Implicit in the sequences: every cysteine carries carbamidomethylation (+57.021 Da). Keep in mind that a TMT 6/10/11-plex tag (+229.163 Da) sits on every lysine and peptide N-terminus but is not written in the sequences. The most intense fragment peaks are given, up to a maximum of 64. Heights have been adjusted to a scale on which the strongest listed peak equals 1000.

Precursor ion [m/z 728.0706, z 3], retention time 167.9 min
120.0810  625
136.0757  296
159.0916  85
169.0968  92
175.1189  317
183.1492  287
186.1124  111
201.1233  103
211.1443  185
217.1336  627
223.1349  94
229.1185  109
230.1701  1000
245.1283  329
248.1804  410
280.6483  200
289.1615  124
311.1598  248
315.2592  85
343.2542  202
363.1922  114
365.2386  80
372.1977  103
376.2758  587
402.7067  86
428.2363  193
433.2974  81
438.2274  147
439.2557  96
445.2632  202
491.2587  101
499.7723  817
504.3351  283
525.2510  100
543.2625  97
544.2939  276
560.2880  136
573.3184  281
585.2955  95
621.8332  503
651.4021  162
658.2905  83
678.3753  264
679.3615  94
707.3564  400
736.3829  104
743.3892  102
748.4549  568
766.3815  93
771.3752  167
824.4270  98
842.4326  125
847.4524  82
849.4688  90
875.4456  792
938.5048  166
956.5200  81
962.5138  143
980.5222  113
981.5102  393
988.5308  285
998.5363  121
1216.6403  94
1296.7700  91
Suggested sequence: GQEYPAIVEFAPFQK
Assignment confidence: 99%
Mods: only the fixed ones | Precursor mass error: +1.1 ppm | Protein's organism: Homo sapiens | Order not shown by the fragments: G1-E3, P5-A6, V8-E9, F10-A11
Peaks accounted for: 120.0810: imm(F); 136.0757: imm(Y); 230.1701: intact tag; 376.2758: y1+; 504.3351: y2+; 544.2939: b3+; 651.4021: y3+; 679.3615: a4+; 707.3564: b4+; 748.4549: y4+; 847.4524: a6+; 875.4456: b6+; 988.5308: b7+; 1216.6403: b9+

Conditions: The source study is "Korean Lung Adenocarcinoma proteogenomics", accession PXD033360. Sample source (organism): Homo sapiens. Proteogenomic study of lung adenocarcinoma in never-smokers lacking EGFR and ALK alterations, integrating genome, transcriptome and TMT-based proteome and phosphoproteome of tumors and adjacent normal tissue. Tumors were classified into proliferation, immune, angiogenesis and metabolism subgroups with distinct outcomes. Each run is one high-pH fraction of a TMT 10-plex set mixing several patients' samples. The sample: material: lung tissue; clinical group: never-smoker lung adenocarcinoma without EGFR or ALK alteration; extract: tryptic peptides, high-pH reversed-phase fraction, global proteome; fraction: 2. The proteins had been digested by trypsin. Note that the data were acquired on Q Exactive with HCD fragmentation.